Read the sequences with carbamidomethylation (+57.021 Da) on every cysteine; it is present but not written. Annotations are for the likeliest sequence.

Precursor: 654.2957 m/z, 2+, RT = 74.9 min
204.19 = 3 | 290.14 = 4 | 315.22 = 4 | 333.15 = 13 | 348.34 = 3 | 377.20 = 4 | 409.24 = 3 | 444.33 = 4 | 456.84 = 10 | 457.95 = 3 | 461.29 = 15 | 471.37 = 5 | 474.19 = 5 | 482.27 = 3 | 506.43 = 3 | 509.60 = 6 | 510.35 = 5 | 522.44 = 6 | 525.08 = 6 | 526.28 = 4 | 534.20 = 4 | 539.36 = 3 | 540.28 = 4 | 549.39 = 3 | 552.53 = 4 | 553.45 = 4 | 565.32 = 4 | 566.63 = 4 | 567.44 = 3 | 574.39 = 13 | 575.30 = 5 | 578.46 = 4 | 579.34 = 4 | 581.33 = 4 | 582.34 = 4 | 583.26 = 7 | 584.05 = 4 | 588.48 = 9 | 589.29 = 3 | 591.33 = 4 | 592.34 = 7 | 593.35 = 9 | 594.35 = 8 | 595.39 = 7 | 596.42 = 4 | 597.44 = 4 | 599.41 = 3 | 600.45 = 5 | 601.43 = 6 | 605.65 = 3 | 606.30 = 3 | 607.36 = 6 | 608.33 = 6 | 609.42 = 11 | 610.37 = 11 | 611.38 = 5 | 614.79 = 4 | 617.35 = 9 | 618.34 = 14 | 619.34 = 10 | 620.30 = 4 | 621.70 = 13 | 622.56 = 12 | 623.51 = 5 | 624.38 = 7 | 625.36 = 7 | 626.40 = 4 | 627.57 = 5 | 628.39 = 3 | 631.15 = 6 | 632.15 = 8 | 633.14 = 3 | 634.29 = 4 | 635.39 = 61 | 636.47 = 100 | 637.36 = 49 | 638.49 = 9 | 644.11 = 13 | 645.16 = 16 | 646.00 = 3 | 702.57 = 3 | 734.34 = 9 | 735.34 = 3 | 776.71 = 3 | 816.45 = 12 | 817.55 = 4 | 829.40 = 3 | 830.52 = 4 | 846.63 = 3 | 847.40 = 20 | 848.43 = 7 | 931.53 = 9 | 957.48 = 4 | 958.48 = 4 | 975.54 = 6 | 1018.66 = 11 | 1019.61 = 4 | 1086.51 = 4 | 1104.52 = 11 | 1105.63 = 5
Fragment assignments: 204.19 [y2], 333.15 [y3], 461.29 [y4], 574.39 [y5], 816.45 [y7], 931.53 [y8], 1018.66 [y9], 290.14 [b2], 377.20 [b3], 606.30 [b5], 734.34 [b6], 847.40 [b7], 975.54 [b8], 1104.52 [b9], 315.22 [y3-H2O], 474.19 [b4-H2O], 829.40 [b7-H2O], 957.48 [b8-H2O], 1086.51 [b9-H2O], 645.16 [precursor-H2O 2+], 575.30 [y5 iso1], 735.34 [b6 iso1], 817.55 [y7 iso1], 848.43 [b7 iso1], 1019.61 [y9 iso1], 1105.63 [b9 iso1]
Candidate peptides:
- [Formyl]-NFSDNQLQEGK: 0.90
Mods: formylation on the N-terminus
Elemental formula: C54H82N16O22
Error: -1.6 ppm
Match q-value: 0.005
Protein: Transgelin-2 (TAGLN2, P37802)
Location: 161-171
Protein's organism: Homo sapiens
Precursor neutral mass: 1306.577 Da
Order not shown by the fragments: N1-F2, G10-K11

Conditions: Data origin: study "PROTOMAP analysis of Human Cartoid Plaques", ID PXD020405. This sample is of Homo sapiens origin. Recorded for this sample: material: carotid atherosclerotic plaque tissue; clinical group: carotid atherosclerosis; method: SDS-PAGE in-gel tryptic digest, label-free LC-MS/MS; fraction: gel band 22. Protease: trypsin. Peptides were fragmented with CID. Fragment tolerance: 0.5 m/z.